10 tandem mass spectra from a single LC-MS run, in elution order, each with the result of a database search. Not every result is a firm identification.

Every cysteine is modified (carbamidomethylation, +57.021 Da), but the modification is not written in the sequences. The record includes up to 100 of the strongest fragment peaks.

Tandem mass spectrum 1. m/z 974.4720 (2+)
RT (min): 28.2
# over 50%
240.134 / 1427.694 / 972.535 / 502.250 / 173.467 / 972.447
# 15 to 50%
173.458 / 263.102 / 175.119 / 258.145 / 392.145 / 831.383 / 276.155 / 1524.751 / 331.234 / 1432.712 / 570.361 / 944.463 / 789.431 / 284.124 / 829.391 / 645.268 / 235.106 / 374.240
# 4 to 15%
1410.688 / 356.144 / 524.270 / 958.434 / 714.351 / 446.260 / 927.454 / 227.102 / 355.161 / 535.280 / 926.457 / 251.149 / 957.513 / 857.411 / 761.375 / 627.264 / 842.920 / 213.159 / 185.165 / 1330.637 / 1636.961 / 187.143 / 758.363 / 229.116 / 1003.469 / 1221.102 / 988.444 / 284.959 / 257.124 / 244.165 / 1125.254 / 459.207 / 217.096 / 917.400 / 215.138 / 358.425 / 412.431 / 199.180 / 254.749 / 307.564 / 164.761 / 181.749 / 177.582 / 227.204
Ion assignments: y13 at 1427.694, y4 at 502.250, b2 at 263.102, y2-H2O at 258.145, b3 at 392.145, y7 at 831.383, y2 at 276.155, y8 at 944.463, internal PGE at 284.124, a2 at 235.106, y13-NH3 at 1410.688, internal PEE at 356.144, y13^2 at 714.351, y8-H2O M+1 at 927.454, internal QPE at 355.161, y8-H2O at 926.457, y15^2 at 842.920, y12 at 1330.637, b9 at 1003.469
Top hit: FDEKPGESIISNQPEEK isolated at M+1, probability 0.99

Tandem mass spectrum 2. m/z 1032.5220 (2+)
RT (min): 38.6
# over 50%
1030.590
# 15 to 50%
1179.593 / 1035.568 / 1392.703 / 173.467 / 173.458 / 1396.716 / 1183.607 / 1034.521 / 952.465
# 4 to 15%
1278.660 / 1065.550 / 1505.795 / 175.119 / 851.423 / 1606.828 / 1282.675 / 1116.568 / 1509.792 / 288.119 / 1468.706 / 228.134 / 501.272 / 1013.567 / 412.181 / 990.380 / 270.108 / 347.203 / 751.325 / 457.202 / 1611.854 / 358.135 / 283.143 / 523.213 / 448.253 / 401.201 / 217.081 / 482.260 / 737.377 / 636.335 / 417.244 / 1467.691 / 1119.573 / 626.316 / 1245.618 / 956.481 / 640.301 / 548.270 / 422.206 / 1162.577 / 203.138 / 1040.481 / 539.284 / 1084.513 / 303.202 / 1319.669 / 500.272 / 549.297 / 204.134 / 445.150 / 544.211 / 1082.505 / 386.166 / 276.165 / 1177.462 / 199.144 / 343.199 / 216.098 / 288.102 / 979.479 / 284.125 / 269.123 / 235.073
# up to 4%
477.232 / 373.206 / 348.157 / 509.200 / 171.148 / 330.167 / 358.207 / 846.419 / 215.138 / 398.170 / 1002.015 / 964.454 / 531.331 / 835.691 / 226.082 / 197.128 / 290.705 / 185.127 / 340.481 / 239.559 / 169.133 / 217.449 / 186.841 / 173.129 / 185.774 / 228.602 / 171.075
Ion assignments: y11 at 1179.593, y13 at 1392.703, y9 at 952.465, y12 at 1278.660, y10 at 1065.550, y14 at 1505.795, y1 at 175.119, y8 at 851.423, y15 at 1606.828, y3 at 347.203, b5 at 457.202, internal GDNA at 358.135, y4 at 448.253, y7 at 737.377, y6 at 636.335, y5 at 549.297, b4 at 386.166, y2 at 276.165
Top hit: VGDNATLNVNLTNTSTTATR isolated at M+1, probability 0.99

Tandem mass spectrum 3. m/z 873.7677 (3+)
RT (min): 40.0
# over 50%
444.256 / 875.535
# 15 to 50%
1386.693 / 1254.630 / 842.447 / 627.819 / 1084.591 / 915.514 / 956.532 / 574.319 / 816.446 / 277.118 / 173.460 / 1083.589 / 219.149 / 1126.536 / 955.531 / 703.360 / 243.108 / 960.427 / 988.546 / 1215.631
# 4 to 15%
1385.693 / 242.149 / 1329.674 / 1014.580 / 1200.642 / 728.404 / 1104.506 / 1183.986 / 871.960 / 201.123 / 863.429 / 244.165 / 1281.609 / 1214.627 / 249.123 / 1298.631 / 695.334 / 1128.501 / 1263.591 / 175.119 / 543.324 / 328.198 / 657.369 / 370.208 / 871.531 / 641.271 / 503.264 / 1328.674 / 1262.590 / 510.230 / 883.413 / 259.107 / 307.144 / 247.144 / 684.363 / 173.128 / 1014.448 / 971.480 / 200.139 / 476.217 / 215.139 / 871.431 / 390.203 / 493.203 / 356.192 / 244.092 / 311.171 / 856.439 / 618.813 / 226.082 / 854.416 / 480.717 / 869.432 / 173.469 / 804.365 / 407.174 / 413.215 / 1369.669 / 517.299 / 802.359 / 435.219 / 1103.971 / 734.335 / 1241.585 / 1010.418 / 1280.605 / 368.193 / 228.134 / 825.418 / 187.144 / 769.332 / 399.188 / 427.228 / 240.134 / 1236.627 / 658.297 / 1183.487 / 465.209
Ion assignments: y9 at 915.514, y6 at 574.319, y8 at 816.446, y7 at 703.360, y10 at 1014.580, y12 at 1200.642, b2 at 201.123, a2 at 173.128, y5 at 517.299, b15^2 at 802.359
Top hit: ISIDTSKGEEDNQGEVVIEGPSVSK isolated at M+2, probability 0.90

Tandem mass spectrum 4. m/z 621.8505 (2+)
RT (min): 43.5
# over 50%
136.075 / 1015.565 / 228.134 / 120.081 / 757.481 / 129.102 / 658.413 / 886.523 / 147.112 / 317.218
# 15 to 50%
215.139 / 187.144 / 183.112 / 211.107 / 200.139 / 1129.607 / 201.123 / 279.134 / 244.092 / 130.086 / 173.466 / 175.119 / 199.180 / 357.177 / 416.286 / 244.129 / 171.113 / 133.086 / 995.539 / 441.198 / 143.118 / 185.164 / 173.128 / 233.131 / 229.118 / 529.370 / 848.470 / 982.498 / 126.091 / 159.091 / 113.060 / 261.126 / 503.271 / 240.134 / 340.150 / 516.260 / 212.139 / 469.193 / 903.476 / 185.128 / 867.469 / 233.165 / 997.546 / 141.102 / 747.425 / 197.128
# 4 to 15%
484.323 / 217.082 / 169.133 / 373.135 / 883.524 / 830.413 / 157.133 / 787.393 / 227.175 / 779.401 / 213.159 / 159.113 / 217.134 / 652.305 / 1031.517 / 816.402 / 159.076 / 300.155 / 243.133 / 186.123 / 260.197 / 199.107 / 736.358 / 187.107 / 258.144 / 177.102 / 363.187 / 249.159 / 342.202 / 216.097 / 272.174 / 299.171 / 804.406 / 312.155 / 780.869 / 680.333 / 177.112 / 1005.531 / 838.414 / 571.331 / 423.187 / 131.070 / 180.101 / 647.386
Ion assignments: y9 at 1015.565, b2 at 228.134, y7 at 757.481, y1-H2O at 129.102, y6 at 658.413, y8 at 886.523, y1 at 147.112, y3 at 317.218, b2-NH3 at 211.107, a2 at 200.139, y10 at 1129.607, y1-NH3 at 130.086, b3 at 357.177, y4 at 416.286, y5 at 529.370, b3-NH3 at 340.150, b4-NH3 at 469.193, y9-H2O at 997.546, internal NEE at 373.135, y2 at 260.197, internal VEI at 342.202
Top hit: INEEVEIVGIK, probability 0.99

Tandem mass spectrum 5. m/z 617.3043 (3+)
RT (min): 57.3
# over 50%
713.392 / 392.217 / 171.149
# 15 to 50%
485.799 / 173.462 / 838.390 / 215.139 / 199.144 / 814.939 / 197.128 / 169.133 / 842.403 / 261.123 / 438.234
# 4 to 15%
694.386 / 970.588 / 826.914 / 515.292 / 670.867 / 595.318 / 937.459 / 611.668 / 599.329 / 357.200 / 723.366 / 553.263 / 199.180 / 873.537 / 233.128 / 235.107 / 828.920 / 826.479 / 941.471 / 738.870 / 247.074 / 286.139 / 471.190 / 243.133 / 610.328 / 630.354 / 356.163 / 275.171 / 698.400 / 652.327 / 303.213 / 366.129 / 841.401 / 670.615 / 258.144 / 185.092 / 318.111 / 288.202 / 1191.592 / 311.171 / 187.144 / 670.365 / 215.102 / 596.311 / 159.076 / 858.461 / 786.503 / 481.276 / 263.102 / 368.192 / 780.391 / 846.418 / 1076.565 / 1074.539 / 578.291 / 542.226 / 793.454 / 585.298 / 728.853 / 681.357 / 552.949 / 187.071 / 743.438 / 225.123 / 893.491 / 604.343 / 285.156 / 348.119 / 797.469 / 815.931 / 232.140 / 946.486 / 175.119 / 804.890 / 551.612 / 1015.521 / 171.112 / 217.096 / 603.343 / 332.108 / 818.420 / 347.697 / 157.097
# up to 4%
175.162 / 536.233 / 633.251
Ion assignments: y6 at 713.392, a2 at 215.139, y4 at 515.292, y6^2 at 357.200, y7 at 826.479, y13^2 at 738.870, internal DAV at 286.139, b4-H2O at 471.190, b2 at 243.133, b3-H2O at 356.163, y2 at 303.213, internal DSY at 366.129, internal MDA at 318.111, y10 at 1191.592, y10^2 at 596.311, y9 at 1076.565, b5-H2O at 542.226, y12^2 at 681.357, b2-H2O at 225.123, internal DSY-H2O at 348.119
Top hit: ELMDAVDSYIPTPDRK, probability 0.99

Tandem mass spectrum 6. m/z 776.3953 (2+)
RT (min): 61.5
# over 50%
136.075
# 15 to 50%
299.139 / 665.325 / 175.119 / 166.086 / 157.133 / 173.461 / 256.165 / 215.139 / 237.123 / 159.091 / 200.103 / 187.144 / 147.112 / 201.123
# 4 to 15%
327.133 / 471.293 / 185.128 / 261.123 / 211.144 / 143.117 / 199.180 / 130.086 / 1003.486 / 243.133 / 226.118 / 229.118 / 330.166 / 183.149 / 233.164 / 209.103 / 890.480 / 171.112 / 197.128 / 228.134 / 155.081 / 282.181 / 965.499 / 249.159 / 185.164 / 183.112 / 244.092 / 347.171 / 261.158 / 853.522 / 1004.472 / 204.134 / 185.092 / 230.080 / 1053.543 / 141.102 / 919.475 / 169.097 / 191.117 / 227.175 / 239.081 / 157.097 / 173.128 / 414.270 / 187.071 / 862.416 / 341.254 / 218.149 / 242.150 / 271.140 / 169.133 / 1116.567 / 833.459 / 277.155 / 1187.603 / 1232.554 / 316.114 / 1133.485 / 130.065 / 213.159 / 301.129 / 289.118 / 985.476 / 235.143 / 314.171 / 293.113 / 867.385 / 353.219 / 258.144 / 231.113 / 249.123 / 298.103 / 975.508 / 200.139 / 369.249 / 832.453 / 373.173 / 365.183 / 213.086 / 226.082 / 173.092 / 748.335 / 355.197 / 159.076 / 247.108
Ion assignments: y1 at 166.086, b3 at 256.165, y2 at 237.123, b12 at 1003.486, y3-H2O at 347.171, b2 at 157.097, a4 at 341.254, b13 at 1116.567, b14 at 1187.603, b12-H2O at 985.476, b4 at 369.249, y3 at 365.183
Top hit: VGVIGAGTM(+15.99)GSGIAQAF, probability 0.90

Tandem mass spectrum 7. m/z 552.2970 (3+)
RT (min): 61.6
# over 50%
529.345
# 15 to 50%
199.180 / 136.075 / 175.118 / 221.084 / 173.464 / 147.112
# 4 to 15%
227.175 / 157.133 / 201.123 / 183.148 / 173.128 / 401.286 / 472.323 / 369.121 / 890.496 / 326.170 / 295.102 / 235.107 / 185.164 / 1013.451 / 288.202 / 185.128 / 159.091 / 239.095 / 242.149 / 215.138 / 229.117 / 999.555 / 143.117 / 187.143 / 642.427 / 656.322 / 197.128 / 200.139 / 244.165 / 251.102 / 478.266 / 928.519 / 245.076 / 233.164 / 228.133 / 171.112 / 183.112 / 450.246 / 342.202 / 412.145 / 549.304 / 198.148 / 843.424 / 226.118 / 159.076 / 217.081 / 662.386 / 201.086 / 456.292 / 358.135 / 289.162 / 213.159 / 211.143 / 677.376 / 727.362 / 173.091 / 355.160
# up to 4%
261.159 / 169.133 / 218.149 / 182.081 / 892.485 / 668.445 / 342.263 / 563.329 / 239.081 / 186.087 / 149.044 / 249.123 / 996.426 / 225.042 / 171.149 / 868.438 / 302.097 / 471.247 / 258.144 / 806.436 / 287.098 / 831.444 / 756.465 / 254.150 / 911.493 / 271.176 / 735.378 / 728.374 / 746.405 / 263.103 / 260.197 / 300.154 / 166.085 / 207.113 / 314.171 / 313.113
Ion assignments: y5 at 529.345, a2 at 199.180, y1 at 175.118, b2 at 227.175, y3 at 401.286, y4 at 472.323, b10 at 1013.451, y2 at 288.202, internal IGA at 242.149, y10 at 999.555, y6 at 642.427, b6 at 656.322, y9 at 928.519, b3 at 342.202, internal AGDN at 358.135, b7 at 727.362, b10-NH3 at 996.426, internal DQ(+0.98)G at 302.097, b4 at 471.247, internal GDN at 287.098, y7 at 756.465, y9-NH3 at 911.493, y2-NH3 at 271.176
Top hit: LLDQ(+0.98)GQAGDNIGALLR, probability 0.80; alternatively LLDQGQ(+0.98)AGDNIGALLR, probability 0.20
Localization is not certain.

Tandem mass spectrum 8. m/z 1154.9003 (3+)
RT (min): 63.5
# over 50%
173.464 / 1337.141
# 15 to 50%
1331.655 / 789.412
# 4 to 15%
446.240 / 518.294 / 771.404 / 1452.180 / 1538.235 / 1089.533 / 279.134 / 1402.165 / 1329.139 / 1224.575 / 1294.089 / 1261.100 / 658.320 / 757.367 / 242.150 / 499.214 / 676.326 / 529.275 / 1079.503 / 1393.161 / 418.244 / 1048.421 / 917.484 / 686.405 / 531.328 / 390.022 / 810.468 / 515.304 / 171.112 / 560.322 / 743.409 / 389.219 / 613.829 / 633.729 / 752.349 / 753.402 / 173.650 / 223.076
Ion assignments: y27^2 at 1337.141, y12 at 1331.655, b8 at 789.412, b5 at 446.240, y5 at 518.294, b8-H2O at 771.404, y29^2 at 1452.180, y10 at 1089.533, y24^2 at 1224.575, b3 at 242.150, internal PGAGTD at 499.214, y28-NH3^2 at 1393.161, a5 at 418.244, y8 at 917.484, b2 at 171.112, b4 at 389.219
Top hit: IGAFGLTEPGAGTDASGQQTTAVLEGDHYVLNGSK isolated at M+1, probability 0.90

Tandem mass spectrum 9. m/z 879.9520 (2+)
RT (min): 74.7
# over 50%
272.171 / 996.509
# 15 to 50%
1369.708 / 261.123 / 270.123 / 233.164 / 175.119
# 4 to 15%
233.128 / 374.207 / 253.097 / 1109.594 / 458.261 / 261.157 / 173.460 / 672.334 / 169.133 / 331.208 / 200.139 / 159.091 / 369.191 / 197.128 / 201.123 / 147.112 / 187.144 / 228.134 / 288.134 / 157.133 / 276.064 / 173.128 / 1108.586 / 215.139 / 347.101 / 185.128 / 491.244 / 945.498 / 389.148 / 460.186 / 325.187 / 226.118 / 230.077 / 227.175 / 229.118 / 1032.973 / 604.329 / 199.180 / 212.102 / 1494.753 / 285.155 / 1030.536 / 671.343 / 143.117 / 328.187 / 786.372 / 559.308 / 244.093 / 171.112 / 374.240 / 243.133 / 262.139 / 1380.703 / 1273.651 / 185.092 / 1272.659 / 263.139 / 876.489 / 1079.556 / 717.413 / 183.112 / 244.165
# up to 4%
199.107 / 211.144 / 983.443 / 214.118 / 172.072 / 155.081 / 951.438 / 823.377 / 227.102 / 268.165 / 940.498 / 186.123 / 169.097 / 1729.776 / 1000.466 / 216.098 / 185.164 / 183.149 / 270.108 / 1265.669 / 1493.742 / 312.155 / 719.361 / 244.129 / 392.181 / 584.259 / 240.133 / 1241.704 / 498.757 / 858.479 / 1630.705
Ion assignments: y9 at 996.509, y12 at 1369.708, b2-H2O at 270.123, y1 at 175.119, internal PYL at 374.207, y10 at 1109.594, y6 at 672.334, y3 at 331.208, imm(W) at 159.091, b3-H2O at 369.191, b2 at 288.134, internal PIN at 325.187, y7 at 786.372, y11 at 1272.659, y9^2 at 498.757
Top hit: WTVPYLPINPEDVGR isolated at M+3, probability 0.90

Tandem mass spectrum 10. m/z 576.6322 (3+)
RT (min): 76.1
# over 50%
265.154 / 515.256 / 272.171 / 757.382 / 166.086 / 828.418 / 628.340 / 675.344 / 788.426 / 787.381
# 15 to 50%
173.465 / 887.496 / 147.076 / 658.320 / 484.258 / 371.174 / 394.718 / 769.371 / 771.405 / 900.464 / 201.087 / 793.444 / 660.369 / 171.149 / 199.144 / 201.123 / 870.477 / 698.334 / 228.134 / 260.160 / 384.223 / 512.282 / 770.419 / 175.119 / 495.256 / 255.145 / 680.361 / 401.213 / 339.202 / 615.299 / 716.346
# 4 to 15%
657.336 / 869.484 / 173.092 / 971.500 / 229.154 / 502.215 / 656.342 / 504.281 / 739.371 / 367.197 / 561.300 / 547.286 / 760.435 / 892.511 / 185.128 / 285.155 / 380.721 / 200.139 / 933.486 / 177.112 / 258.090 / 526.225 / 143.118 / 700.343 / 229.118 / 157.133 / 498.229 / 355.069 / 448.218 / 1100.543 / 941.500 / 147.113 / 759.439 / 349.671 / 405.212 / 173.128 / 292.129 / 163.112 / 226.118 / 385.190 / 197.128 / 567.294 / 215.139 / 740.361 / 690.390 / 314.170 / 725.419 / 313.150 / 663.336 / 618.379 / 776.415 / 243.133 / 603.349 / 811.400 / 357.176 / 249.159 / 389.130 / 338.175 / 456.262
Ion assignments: none
Top hit: no confident match

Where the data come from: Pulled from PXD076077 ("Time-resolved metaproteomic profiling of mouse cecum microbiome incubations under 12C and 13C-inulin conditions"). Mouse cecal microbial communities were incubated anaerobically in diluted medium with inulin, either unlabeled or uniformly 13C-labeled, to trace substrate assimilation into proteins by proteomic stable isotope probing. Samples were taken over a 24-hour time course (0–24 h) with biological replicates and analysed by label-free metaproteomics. Digestion was done with trypsin. Mass spectrometer: Orbitrap Fusion. Fragmentation method: HCD.